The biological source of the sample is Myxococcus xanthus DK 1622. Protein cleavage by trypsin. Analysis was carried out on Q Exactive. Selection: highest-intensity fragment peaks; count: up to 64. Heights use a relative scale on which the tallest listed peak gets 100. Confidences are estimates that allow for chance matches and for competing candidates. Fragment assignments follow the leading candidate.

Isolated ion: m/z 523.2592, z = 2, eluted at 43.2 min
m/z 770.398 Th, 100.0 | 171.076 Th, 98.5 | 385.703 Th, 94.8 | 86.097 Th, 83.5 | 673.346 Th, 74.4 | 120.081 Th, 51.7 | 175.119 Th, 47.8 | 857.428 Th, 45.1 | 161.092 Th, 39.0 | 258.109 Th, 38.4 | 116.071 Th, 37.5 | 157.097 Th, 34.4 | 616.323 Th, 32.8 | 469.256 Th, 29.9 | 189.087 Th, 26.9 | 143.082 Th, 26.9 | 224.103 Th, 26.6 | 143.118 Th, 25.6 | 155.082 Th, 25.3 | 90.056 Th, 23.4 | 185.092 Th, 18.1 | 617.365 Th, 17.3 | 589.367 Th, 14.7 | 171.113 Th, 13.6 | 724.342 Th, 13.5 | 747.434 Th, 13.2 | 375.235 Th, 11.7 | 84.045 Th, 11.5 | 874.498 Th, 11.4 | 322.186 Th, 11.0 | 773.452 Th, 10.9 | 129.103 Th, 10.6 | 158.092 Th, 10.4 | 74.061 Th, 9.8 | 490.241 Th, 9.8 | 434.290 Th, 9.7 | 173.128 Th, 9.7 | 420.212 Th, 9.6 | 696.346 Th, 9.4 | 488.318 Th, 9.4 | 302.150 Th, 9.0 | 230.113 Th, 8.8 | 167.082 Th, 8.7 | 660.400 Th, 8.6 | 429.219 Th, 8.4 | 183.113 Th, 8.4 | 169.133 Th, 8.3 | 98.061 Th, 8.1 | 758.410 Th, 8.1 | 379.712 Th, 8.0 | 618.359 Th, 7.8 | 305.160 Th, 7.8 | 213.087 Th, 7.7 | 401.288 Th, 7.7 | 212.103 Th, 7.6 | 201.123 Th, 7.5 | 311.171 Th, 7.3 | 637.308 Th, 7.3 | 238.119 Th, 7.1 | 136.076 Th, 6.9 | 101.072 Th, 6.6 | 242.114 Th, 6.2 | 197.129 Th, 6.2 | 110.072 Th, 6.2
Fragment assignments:
175.12 → y1
322.19 → y2
469.26 → y3
616.32 → y4
673.35 → y5
770.40 → y6
385.70 → y6^2
857.43 → y7
429.22 → y7^2
189.09 → b2
158.09 → y1-NH3
305.16 → y2-NH3
420.21 → y7-H2O^2
171.08 → b2-H2O
258.11 → b3-H2O
161.09 → a2
155.08 → internal PG
157.10 → internal SP-CO
167.08 → internal SP-H2O
185.09 → internal SP
224.10 → internal SPG-H2O
242.11 → internal SPG
302.15 → internal PGF
74.06 → immonium T
120.08 → immonium F
Top hit: STSPGFFFR
Confidence: 99%
Mass error: +0.9 ppm; Share of listed intensity explained: 63%; Species: Myxococcus xanthus; Measured neutral mass: 1044.504 Da
Likely interfering peptide: GRFEFSPSATLSLR, charge 3, m/z 523.28; its peaks: y3 375.24, y4 488.32, b4 490.24, y5 589.37, b5 637.31, y6 660.40, b6 724.34, y7 747.43